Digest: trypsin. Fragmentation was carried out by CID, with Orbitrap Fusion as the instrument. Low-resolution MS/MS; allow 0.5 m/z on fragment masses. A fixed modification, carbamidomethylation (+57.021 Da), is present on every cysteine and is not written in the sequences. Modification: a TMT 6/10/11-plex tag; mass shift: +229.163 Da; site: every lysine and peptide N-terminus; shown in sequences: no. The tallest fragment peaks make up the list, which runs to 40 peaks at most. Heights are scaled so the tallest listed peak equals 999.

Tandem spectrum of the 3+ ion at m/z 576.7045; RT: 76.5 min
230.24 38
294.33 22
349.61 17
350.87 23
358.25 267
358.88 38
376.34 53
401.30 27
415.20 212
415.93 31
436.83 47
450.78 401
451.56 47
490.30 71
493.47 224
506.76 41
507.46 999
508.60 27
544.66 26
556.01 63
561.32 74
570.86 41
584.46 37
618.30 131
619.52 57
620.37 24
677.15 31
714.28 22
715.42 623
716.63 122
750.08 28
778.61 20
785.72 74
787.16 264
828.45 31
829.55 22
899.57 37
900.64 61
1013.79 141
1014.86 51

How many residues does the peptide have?
10 amino acid residues.

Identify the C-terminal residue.
Lysine (K)

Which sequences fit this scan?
{"KLEALPGANK": "secure"}

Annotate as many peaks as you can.
294.33: b1^2+ | 350.87: b2^2+ | 358.25: y5^2+ or y1-18 | 376.34: y1 | 415.20: b3^2+ or y6^2+ | 490.30: y2 | 507.46: b5^2+ | 556.01: b6^2+ | 561.32: y3 | 584.46: b7^2+ | 618.30: y4 | 677.15: b9^2+ | 715.42: y5 | 828.45: y6 | 899.57: y7 | 900.64: b4 | 1013.79: b5 | 1014.86: b5 iso1

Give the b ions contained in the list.
b1, b2, b4, b5, b6, b7 and b9.

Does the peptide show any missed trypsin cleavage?
1 (after K1).

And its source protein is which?
FYR N-terminal domain-containing protein (PAPYR_10610, A0ABQ8U5L4), residues 258 to 267.